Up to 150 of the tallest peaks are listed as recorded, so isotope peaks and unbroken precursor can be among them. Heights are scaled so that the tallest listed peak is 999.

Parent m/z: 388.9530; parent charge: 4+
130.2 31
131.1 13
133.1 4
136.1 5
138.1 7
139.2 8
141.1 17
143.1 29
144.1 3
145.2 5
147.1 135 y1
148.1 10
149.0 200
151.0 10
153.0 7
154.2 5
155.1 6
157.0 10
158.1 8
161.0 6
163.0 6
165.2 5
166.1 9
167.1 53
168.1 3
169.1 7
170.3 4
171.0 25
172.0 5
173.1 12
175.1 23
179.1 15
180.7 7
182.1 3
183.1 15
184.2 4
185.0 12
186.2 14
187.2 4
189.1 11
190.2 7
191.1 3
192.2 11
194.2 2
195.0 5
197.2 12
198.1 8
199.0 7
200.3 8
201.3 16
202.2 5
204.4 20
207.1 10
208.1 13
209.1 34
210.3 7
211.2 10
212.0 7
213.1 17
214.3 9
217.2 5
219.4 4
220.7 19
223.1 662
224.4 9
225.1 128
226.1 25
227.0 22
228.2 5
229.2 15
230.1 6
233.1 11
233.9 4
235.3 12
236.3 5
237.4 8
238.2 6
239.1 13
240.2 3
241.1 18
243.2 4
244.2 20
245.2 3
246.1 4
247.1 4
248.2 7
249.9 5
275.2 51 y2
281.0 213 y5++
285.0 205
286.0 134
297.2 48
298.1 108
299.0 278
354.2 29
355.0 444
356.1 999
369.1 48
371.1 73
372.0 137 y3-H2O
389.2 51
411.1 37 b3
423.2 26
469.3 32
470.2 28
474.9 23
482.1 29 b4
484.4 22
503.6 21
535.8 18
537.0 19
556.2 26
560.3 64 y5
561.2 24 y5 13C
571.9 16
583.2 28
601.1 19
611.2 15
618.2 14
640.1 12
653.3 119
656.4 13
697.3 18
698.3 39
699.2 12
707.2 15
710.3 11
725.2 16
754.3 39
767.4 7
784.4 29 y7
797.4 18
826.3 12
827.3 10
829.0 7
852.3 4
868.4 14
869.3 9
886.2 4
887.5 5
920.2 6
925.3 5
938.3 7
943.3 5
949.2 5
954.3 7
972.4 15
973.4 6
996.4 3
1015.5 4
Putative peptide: IC[+57.0215]HAVSTSHGLDKK [probable, 90%]
Molecular formula: C65H109N21O21S; Monoisotopic mass: 1551.7828 Da; Intensity explained: 13%; Protein match: Histone acetyltransferase KAT6B (KAT6B, Q8WYB5); Order not shown by the fragments: I1-H3, V5-T7, S8-H9, G10-D12

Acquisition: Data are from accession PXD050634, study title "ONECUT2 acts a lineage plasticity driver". Material from Homo sapiens was analysed. Recorded for this sample: treatment: Myc-Trap pull-down (bait ONECUT2-myc); extract: Myc-Trap immunoprecipitate, in-gel tryptic digest. enzyme=trypsin. Instrument for these spectra: Orbitrap Fusion Lumos. Low-resolution MS/MS; allow 0.5 m/z on fragment masses.